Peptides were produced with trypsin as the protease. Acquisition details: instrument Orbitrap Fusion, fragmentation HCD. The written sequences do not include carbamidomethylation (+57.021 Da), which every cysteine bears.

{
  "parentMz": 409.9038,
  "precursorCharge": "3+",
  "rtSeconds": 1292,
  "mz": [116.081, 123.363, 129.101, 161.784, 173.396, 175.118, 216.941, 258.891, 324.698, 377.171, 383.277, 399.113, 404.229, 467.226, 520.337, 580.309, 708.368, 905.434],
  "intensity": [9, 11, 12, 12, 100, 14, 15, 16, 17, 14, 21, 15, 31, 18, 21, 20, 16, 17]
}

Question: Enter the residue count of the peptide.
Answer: It contains 9 residues.

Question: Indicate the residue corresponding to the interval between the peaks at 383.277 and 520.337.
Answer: A residue mass of 137.059, that of histidine (H), matches the observed gap of 137.060.

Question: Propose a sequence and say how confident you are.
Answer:
1) RLLHQLQ[Deamidated]YR, fairly high

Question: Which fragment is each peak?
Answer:
404.229: precursor-NH3(3+)
383.277: b3
520.337: b4
580.309: y4
467.226: y3
324.698: b5(2+)
708.368: y5
175.118: y1

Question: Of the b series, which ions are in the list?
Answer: b3, b4 and b5.

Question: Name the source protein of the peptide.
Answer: Coenzyme F420:L-glutamate ligase (fbiB, A0A0D8FYH7), residues 121 to 129.

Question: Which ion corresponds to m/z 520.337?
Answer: Ion: b4. m/z: 520.337. Corresponds to the first 4 residues (RLLH), charge 1+.